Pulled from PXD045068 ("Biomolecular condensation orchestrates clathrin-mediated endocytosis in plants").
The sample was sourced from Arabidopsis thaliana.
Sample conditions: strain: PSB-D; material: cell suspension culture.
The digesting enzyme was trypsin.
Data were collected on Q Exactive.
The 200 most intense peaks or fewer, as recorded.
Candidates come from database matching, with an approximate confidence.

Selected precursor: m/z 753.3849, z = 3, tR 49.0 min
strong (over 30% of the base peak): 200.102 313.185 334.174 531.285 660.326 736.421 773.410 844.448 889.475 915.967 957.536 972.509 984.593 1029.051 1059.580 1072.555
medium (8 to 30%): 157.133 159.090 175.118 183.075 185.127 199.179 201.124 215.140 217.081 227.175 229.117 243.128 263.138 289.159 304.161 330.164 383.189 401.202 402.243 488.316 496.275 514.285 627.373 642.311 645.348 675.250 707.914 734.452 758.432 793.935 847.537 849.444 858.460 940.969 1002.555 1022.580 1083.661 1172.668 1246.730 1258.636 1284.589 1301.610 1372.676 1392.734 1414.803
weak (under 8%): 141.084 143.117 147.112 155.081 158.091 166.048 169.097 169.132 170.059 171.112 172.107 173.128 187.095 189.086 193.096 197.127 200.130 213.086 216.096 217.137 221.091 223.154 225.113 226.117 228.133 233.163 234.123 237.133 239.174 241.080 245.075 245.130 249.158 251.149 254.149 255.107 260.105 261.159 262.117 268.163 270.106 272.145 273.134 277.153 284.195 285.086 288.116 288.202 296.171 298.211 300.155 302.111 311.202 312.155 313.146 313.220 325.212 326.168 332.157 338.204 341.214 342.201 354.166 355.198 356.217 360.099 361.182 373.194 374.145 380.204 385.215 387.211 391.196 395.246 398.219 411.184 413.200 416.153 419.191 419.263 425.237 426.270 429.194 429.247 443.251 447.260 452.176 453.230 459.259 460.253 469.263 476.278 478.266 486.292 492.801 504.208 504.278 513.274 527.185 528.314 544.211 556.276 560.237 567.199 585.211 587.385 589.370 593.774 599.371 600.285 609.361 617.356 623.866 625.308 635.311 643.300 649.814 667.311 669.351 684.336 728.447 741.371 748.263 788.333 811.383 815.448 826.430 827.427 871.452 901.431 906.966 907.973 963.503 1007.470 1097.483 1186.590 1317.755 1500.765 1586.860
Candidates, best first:
1. LASEILMQNWDIALEELNR - very strong
Chemical formula: C99H160N26O32S | Calculated mass: 2257.1413 Da | Share of listed intensity explained: 34% | Bonds covered: 15 of 18 | Stretches of unproven order: L1-A2, S3-E4, M7-Q8
Ions assigned:
a2 157.133
y1-NH3 158.091
imm W 159.090
y1 175.118
b2 185.127
b3-H2O 254.149
internal ASE-H2O 270.106
internal ASE 288.116
y2 289.159
internal IAL 298.211
internal DIA 300.155
internal SEI-H2O 312.155
internal SEI 330.164
internal EIL-H2O 338.204
internal EIL 356.217
internal MQN 374.145
b4-H2O 383.189
y3-NH3 385.215
y6^2 387.211
b4 401.202
y3 402.243
internal NWD 416.153
a5 486.292
b5-H2O 496.275
y4-H2O 513.274
b5 514.285
y4 531.285
internal QNWD 544.211
a6 599.371
b6-H2O 609.361
b6 627.373
y5-H2O 642.311
y5-NH3 643.300
y5 660.326
y6 773.410
y7-H2O 826.430
y7-H2O 13C 827.427
y7 844.448
y8 957.536
y9 1072.555
b10 1186.590
y10 1258.636
b11-NH3 1284.589
b11 1301.610
y11 1372.676